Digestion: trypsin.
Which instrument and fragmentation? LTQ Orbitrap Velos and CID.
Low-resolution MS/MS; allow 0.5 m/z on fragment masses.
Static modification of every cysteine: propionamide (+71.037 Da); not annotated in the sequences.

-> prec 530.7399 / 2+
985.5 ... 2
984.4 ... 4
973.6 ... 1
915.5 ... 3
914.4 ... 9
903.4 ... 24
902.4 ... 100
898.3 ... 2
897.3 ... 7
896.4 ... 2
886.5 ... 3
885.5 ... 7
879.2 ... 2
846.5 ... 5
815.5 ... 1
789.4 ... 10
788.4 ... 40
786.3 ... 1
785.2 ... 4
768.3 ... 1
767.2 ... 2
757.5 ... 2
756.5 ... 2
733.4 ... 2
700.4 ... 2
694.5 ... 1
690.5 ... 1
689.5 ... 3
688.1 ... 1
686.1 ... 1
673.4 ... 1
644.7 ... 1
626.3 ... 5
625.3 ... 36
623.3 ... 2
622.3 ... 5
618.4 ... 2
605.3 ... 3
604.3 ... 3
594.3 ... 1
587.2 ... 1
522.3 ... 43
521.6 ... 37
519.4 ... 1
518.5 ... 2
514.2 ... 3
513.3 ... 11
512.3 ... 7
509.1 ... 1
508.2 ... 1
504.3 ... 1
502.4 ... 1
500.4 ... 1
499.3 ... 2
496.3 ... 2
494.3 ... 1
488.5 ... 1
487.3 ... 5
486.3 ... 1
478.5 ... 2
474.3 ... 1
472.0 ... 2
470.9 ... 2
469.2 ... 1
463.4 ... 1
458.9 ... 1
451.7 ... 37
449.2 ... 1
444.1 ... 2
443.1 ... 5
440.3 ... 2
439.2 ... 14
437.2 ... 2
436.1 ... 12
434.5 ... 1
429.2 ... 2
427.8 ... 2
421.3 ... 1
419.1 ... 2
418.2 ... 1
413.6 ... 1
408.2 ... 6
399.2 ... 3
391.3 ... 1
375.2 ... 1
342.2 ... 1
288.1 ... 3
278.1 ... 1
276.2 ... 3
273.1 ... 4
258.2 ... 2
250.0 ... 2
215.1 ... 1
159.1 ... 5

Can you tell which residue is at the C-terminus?
It is lysine (K).

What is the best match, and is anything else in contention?
SANYWYEK, firm, 99%

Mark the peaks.
m/z 902.4: y6
m/z 788.4: y5
m/z 451.7: y6^2+
m/z 521.6: precursor-H2O^2+
m/z 625.3: y4
m/z 903.4: y6 isotope
m/z 439.2: y3
m/z 436.1: b4
m/z 789.4: y5 isotope
m/z 914.4: b7
m/z 897.3: b7-NH3
m/z 408.2: a4
m/z 487.3: y7^2+
m/z 622.3: b5
m/z 626.3: y4 isotope
m/z 273.1: b3
m/z 785.2: b6
m/z 276.2: y2
m/z 605.3: b5-NH3
m/z 915.5: b7 isotope
m/z 604.3: b5-H2O
m/z 258.2: y2-H2O
m/z 440.3: y3 isotope
m/z 896.4: b7-H2O
m/z 898.3: b7-NH3 isotope
m/z 623.3: b5 isotope
m/z 437.2: b4 isotope
m/z 786.3: b6 isotope

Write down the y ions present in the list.
y2, y3, y4, y5, y6 and y7.

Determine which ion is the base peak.
m/z: 902.4 | Ion: y6 | Description: the last 6 residues (NYWYEK), charge 1+